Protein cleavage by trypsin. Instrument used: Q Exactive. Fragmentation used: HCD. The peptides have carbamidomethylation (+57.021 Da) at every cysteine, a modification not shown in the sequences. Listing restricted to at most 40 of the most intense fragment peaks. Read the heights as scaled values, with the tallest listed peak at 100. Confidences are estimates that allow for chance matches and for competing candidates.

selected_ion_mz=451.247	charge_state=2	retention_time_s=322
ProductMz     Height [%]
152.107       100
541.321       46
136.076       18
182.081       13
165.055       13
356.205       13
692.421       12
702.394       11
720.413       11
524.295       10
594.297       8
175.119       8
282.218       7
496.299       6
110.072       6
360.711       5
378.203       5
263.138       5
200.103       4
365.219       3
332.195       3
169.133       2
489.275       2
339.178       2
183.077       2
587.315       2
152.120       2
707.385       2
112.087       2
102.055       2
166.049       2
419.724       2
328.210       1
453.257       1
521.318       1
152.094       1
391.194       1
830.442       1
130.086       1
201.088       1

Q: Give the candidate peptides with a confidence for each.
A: AQRPAK(cr)Y
Est. probability: 90%
Other candidates: none

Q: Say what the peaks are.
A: 112.087 imm R-NH3 | 136.076 imm Y | 182.081 y1 | 183.077 b2-NH3 | 200.103 b2 | 328.210 a3 | 339.178 b3-NH3 | 356.205 b3 | 360.711 b6^2+ | 365.219 internal PAK(cr) | 378.203 y2 | 453.257 b4 | 496.299 a5 | 521.318 internal RPAK(cr) | 524.295 b5 | 692.421 a6 | 702.394 y5 | 720.413 b6